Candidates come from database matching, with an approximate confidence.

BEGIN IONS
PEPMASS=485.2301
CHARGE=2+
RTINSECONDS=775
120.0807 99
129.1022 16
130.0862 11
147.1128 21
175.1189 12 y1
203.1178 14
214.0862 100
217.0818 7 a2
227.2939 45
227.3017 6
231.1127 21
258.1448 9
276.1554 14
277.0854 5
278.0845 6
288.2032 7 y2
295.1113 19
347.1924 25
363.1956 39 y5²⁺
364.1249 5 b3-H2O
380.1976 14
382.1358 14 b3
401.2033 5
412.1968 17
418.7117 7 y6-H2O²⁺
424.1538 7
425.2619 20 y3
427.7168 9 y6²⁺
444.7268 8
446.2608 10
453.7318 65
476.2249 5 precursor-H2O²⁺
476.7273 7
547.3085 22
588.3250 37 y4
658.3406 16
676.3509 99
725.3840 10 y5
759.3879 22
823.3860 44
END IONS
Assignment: DEHYHIR
Est. probability: 99%
Modified residues: none | Theoretical neutral mass: 968.4464 Da | Error: -0.8 ppm | Explained intensity: 19% | Bonds covered: 6 of 6 | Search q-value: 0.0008 | Neutral mass: 968.446 Da | Peptide ends: one end was not made by the enzyme

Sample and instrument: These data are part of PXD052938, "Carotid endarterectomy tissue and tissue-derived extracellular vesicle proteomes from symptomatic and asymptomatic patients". The sample was taken from Homo sapiens. Enzyme: trypsin. Which instrument and fragmentation? Orbitrap Exploris 480 and HCD.